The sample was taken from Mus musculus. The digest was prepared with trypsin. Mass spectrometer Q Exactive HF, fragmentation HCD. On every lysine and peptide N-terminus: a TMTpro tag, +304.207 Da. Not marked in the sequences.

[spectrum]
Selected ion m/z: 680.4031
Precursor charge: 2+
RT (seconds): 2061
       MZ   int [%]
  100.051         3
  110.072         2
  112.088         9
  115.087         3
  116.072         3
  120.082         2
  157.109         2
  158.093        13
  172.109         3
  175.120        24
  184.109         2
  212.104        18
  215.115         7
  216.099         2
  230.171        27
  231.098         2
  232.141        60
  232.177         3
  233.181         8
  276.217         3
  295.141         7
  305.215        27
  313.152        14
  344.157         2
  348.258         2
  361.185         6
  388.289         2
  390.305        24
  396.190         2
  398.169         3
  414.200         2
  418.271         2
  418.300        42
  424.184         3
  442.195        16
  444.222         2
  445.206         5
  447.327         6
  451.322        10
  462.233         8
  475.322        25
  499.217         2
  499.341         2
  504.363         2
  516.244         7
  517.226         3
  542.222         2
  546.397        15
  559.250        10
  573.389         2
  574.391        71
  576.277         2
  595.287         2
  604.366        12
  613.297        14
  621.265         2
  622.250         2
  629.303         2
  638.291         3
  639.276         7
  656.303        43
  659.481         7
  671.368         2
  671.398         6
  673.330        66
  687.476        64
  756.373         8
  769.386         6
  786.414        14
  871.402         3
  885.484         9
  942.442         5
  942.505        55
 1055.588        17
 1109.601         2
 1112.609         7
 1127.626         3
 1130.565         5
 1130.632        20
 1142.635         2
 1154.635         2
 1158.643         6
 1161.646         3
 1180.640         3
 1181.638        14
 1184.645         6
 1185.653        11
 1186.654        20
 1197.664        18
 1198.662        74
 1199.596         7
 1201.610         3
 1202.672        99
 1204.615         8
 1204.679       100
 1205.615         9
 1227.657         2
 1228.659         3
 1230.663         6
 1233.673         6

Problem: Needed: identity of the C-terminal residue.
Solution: R, that is, arginine.

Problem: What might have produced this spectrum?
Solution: LGVIPNTEGR
Match probability: 0.99
Alternatives: none close

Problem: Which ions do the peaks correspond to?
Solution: {"imm R-NH3": 112.09, "y1-H2O": 157.11, "y1-NH3": 158.09, "y1": 175.12, "internal-PN-CO": 184.11, "internal-PN": 212.10, "y2-NH3": 215.12, "internal-NT": 216.10, "internal-TE": 231.10, "y2": 232.14, "internal-PNT-H2O": 295.14, "whole tag": 305.22, "internal-PNT": 313.15, "y3-NH3": 344.16, "y3": 361.19, "a1": 390.31, "b1": 418.30, "internal-PNTE": 442.20, "y4-H2O": 444.22, "y4-NH3": 445.21, "a2": 447.33, "y4": 462.23, "b2": 475.32, "internal-PNTEG": 499.22, "a3": 546.40, "y5-NH3": 559.25, "b3": 574.39, "y5": 576.28, "y6-NH3": 656.30, "a4": 659.48, "parent-H2O++": 671.40, "y6": 673.33, "b4": 687.48, "y7-NH3": 769.39, "y7": 786.41, "y8": 885.48, "y9": 942.51}

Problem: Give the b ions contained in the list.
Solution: b1, b2, b3 and b4.

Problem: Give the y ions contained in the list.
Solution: y1, y2, y3, y4, y5, y6, y7, y8 and y9.